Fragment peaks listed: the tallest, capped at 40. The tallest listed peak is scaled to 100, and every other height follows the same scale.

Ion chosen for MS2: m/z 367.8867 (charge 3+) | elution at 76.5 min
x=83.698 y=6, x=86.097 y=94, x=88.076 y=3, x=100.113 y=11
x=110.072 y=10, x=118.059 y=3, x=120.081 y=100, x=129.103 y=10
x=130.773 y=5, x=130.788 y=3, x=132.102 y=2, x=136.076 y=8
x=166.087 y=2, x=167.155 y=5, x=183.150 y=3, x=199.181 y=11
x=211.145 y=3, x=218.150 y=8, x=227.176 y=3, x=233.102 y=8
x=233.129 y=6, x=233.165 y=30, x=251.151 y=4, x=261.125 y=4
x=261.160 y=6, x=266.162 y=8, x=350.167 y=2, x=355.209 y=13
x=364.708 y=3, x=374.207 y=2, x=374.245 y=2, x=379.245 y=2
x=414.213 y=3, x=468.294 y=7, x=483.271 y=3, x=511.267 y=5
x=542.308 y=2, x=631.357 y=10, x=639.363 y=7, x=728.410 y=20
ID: FILPYIHKA, 99%
Modifications: none | Theoretical neutral mass: 1100.6383 Da | Explained intensity: 86% | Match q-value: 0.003 | From protein: Lysophospholipid acyltransferase 5 (LPCAT3, Q6P1A2) | Residues: 467-475 | Protein's organism: Homo sapiens
What each peak is: [(218.150, "y2"), (355.209, "y3"), (468.294, "y4"), (631.357, "y5"), (728.410, "y6"), (364.708, "y6^2"), (261.160, "b2"), (374.245, "b3"), (233.165, "a2"), (183.150, "internal LP-CO"), (199.181, "internal IL-CO"), (211.145, "internal LP"), (227.176, "internal IL"), (233.129, "internal PY-CO"), (251.151, "internal IH"), (261.125, "internal PY"), (266.162, "internal HK"), (374.207, "internal LPY"), (379.245, "internal IHK"), (414.213, "internal YIH"), (511.267, "internal PYIH"), (542.308, "internal YIHK"), (639.363, "internal PYIHK"), (86.097, "L/I immonium"), (110.072, "H immonium"), (120.081, "F immonium"), (136.076, "Y immonium")]

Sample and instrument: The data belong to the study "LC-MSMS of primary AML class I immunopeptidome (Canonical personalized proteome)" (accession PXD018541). The sample was prepared from Homo sapiens. Sample details: material: leukemic blasts; clinical group: acute myeloid leukemia; extract: MHC class I peptides. The peptides were analyzed without enzymatic digestion. The peptides were measured on Q Exactive HF.